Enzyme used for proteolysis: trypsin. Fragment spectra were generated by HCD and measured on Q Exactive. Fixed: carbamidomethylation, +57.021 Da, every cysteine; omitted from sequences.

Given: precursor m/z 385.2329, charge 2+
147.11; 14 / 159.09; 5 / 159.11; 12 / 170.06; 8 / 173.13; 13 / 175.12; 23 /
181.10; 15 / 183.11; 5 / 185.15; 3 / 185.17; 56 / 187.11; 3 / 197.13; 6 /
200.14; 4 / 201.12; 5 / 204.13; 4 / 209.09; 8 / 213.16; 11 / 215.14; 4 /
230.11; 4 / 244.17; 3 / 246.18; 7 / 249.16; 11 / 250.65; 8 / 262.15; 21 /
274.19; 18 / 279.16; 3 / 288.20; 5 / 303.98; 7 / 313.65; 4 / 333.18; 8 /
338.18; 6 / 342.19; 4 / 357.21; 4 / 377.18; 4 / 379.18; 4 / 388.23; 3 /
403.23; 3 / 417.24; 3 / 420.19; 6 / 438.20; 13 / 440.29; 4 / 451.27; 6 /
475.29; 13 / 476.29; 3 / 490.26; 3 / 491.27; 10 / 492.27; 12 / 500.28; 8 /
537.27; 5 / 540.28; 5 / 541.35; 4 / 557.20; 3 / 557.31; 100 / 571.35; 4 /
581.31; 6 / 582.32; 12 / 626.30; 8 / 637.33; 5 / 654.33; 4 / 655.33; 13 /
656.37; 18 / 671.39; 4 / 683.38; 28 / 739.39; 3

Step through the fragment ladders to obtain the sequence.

The precursor ion at m/z 385.2329 carries charge 2+, so its neutral mass is 768.451 Da.

y ladder, starting at 19.018 for water plus a proton, read from the C-terminus:
y1 175.12: +156.10 = R
y2 274.19: +99.07 = V
y3 403.23: +129.04 = E
y4 500.28: +97.05 = P
y5 557.31: +57.03 = G
y6 656.37: +99.06 = V
Final y -> MH+: 113.09 = L/I

It matches LVGPEVR, which is 768.449 Da by calculation. Note that the steps do not separate L from I.

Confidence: confident
Fragment annotation:
175.12: y1
274.19: y2
403.23: y3
500.28: y4
250.65: y4^2
557.31: y5
279.16: y5^2
656.37: y6
213.16: b2
540.28: y5-NH3
185.17: a2